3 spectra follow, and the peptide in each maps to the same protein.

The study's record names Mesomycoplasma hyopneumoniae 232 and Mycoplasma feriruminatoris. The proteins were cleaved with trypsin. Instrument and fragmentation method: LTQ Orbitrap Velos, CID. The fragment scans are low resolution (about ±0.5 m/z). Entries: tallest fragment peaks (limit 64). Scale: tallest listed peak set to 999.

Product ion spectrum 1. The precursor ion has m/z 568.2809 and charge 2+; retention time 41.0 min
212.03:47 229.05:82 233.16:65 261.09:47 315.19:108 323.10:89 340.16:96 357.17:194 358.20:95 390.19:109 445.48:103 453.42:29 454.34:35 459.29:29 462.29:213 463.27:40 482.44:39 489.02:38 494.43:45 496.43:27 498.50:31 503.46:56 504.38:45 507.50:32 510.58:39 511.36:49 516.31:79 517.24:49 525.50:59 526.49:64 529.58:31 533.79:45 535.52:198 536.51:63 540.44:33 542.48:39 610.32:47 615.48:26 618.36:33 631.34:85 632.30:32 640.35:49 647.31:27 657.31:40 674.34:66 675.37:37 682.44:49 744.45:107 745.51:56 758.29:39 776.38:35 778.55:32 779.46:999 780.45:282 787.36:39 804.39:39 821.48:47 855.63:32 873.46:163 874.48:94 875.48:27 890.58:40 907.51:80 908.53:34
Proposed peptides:
* NNQPGYFPAK [near certain]
Fragment ions:
315.19: y3
462.29: y4
682.44: y6
779.46: y7
390.19: y7++
907.51: y8
229.05: b2
357.17: b3
674.34: b6
821.48: b7
212.03: b2-NH3
340.16: b3-NH3
657.31: b6-NH3
804.39: b7-NH3
463.27: y4 isotope
675.37: b6 isotope
780.45: y7 isotope
908.53: y8 isotope

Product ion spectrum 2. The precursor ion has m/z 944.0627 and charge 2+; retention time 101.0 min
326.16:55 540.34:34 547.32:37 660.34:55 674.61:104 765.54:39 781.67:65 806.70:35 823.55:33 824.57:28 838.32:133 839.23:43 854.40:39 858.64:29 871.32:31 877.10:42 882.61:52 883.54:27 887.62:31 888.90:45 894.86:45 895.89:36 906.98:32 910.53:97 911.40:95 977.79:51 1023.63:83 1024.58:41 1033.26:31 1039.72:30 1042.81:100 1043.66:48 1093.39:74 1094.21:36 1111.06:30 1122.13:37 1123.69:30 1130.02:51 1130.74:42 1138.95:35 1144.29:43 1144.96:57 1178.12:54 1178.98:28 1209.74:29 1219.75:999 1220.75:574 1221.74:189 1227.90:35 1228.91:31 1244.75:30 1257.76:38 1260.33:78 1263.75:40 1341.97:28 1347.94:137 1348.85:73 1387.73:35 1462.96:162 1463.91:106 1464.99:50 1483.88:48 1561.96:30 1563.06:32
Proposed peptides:
* VLLVDKPVLSYILESAK [near certain]
Fragment ions:
547.32: y5
660.34: y6
823.55: y7
910.53: y8
1023.63: y9
1219.75: y11
1347.94: y12
674.61: y12++
1462.96: y13
1561.96: y14
781.67: y14++
838.32: y15++
326.16: b3
540.34: b5
765.54: b7
977.79: b9
1227.90: b11
1209.74: b11-H2O
1024.58: y9 isotope
1220.75: y11 isotope
1228.91: b11 isotope
1348.85: y12 isotope
1463.91: y13 isotope
1563.06: y14 isotope

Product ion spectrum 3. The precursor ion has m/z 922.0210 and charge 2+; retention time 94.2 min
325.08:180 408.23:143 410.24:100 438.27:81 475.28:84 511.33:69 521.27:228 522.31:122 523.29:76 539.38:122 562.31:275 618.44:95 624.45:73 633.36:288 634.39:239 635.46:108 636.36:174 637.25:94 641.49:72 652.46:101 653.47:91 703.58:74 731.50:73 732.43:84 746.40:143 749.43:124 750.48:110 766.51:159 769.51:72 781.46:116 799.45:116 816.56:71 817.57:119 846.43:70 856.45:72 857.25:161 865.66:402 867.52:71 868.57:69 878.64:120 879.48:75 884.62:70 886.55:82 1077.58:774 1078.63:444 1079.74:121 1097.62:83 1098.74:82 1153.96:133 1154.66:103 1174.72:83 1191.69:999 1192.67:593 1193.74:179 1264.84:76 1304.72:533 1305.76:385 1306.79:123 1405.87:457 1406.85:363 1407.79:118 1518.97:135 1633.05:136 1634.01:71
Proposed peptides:
* LPNLTLNYPALASTLNK [very likely]
* LPNLTLNPYALASTLNK [long shot]
Fragment ions under the best match:
475.28: y4
562.31: y5
633.36: y6
746.40: y7
817.57: y8
1077.58: y10
1191.69: y11
1304.72: y12
1405.87: y13
703.58: y13++
1518.97: y14
1633.05: y15
865.66: y16++
325.08: b3
438.27: b4
539.38: b5
652.46: b6
766.51: b7
1097.62: b10
799.45: y8-H2O
1174.72: y11-NH3
856.45: y16-H2O++
521.27: b5-H2O
749.43: b7-NH3
1264.84: b12-NH3
410.24: a4
511.33: a5
624.45: a6
1078.63: y10 isotope
1192.67: y11 isotope
1305.76: y12 isotope
1406.85: y13 isotope
1634.01: y15 isotope

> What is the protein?
Lipoprotein (mhp377, Q600S7, Mesomycoplasma hyopneumoniae).

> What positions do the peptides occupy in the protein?
NNQPGYFPAK (91-100), LPNLTLNYPALASTLNK (127-143), VLLVDKPVLSYILESAK (194-210).

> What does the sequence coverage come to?
44 of 737 residues (6%).